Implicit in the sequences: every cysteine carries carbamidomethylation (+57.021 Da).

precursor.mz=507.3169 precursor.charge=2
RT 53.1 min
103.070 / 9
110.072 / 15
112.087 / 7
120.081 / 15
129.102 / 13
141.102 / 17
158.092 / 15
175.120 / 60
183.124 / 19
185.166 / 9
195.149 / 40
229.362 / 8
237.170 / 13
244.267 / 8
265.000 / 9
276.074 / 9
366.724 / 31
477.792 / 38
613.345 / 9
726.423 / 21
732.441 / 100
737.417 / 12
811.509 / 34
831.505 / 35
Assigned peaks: 732.441 is y6, 175.120 is y1, 831.505 is y7, 366.724 is y6^2, 726.423 is b6, 183.124 is b1, 120.081 is imm. F, 158.092 is y1-NH3, 613.345 is b5, 112.087 is imm. R-NH3
Likeliest peptide: [Delta:H(2)C(2)]-RVPFSLLR, probability 90%
Modifications: an acetaldehyde adduct on the N-terminus
Mass error: +1.0 ppm
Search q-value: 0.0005
From protein: Heat shock protein beta-1 (HSPB1, P04792)
Position in protein: 5-12
Neutral mass: 1012.619 Da
Residues whose order the peaks leave open: P3-S5

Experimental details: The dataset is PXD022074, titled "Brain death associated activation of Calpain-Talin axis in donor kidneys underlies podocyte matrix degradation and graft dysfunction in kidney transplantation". organism=Homo sapiens. The sample: run type: fraction series; material: kidney cortex biopsy, pooled; fraction: gel slice 19. The proteins had been digested by trypsin. The spectra were recorded on Q Exactive HF.